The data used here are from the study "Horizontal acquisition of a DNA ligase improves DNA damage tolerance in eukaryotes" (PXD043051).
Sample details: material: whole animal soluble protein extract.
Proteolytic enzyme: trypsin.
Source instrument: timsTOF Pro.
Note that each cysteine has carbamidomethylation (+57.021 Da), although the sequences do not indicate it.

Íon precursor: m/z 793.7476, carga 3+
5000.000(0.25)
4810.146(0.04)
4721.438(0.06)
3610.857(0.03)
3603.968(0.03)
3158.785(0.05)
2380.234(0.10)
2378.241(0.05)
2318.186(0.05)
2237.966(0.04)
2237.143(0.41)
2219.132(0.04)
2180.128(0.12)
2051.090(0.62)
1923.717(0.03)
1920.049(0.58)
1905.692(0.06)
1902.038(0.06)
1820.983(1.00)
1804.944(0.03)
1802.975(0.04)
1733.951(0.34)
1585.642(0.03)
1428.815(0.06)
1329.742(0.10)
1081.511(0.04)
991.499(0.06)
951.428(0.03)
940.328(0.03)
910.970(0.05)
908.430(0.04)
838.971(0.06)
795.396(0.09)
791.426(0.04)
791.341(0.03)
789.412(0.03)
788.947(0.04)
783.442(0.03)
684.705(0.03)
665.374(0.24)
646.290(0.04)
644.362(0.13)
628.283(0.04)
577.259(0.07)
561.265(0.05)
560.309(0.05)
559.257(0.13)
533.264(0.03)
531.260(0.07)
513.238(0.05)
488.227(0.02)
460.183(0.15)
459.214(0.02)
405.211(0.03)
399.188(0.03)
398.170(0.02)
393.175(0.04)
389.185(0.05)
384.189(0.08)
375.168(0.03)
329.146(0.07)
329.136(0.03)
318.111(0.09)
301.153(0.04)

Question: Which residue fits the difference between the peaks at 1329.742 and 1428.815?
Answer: With a residue mass of 99.068, valine (V) matches the gap of 99.073.

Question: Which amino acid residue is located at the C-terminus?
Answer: Lysine (K)

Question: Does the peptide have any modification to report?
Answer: Yep: oxidation on M5.

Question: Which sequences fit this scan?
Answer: AAGEM[Oxidation]VAGTFVPIKEAFPTEAVK, secure, 99%

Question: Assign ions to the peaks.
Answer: y19 2051.090 | y21 2237.143 | y16 1733.951 | y12++ 665.374 | y6 644.362 | y20 2180.128 | y12 1329.742 | b4 329.146 | y15++ 838.971 | y13 1428.815 | y9 991.499 | y10++ 560.309 | y21-H2O 2219.132 | a4 301.153 | b7 646.290 | b7-H2O 628.283 | y7 791.426 | internal-PTEA 399.188 | internal-M[Oxidation]VAG 375.168 | internal-GTFV 405.211 | b10 951.428